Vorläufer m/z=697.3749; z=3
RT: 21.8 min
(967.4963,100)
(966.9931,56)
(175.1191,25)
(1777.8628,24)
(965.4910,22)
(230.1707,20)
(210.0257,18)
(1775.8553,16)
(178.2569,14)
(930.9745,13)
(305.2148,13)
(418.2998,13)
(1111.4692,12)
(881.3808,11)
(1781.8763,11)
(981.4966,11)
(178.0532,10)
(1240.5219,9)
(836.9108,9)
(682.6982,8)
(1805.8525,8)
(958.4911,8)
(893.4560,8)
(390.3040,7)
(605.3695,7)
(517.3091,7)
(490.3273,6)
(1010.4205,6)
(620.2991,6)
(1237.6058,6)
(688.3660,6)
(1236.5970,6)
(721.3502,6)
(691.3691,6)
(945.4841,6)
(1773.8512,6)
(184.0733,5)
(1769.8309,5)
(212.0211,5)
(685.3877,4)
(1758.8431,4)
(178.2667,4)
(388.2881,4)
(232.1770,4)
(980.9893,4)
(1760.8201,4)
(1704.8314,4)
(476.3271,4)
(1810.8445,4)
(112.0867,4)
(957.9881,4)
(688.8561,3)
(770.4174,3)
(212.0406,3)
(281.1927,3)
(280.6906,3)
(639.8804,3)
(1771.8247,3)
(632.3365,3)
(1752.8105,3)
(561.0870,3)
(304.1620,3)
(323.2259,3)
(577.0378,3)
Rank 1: (tmtpro)-IK(tmtpro)ETEC(cam)TSTQER, 99%
Formula: C74[13C]14H150N20[15N]4O31S
Intensity explained: 26%
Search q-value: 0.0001
Protein: Neutrophilic granule protein (Ngp, O08692)
Residues: 71-82
Organism: Mus musculus
Precursor neutral mass: 2089.103 Da
Order not fixed by the main ion series: S8-Q10
Labelled peaks:
- y1, 175.1191
- y2, 304.1620
- y5, 620.2991
- y6, 721.3502
- y7, 881.3808
- y8, 1010.4205
- y9, 1111.4692
- y10, 1240.5219
- y11^2, 836.9108
- b1, 418.2998
- b3^2, 490.3273
- b5^2, 605.3695
- b6^2, 685.3877
- b11^2, 958.4911
- b8-H2O^2, 770.4174
- a1, 390.3040
- p-H2O^3, 691.3691
- imm R-NH3, 112.0867
- tag ion, 305.2148

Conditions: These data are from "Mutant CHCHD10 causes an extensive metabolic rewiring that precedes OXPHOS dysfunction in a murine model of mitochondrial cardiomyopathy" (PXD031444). Sample: Mus musculus. The sample: material: heart. Digestion of the proteins employed trypsin. The measurements used Orbitrap Fusion Lumos as the mass spectrometer and HCD for fragmentation.